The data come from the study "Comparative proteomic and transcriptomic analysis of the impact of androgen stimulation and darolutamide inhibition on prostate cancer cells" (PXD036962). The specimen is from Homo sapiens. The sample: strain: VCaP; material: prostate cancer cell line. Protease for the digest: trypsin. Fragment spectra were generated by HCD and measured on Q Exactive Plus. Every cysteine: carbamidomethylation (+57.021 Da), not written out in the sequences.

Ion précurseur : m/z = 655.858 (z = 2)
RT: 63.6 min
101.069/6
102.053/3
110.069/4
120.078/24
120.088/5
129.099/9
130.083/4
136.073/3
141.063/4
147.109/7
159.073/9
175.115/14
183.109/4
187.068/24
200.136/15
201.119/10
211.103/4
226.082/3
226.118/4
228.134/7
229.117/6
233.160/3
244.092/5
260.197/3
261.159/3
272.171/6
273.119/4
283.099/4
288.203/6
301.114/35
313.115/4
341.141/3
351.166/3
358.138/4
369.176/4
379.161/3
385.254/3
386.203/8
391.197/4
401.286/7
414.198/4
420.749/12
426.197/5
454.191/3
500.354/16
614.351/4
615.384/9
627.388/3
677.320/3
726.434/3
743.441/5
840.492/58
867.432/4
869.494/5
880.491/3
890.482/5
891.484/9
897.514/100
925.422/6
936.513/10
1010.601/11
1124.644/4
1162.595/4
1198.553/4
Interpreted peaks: 226.08 [EN-H2O internal] | 226.12 [PQ internal] | 228.13 [NL internal] | 244.09 [EN internal] | 273.12 [a3] | 283.10 [b3-H2O] | 288.20 [y2] | 301.11 [b3] | 386.20 [a4] | 401.29 [y3] | 414.20 [b4] | 420.75 [y7²⁺] | 454.19 [b5-NH3] | 500.35 [y4] | 615.38 [y5] | 743.44 [y6] | 840.49 [y7] | 880.49 [y8-NH3] | 897.51 [y8] | 1010.60 [y9] | 1124.64 [y10]
Candidate: GENLGPQDVLLR - 99%
Calculated monoisotopic mass: 1309.6990 Da
Intensity explained: 54%
Bond coverage: 9 of 11
From protein: Ubiquitin carboxyl-terminal hydrolase 40 (USP40, Q9NVE5)
Protein positions: 1061-1072
Order not fixed by the main ion series: G1-E2, L11-R12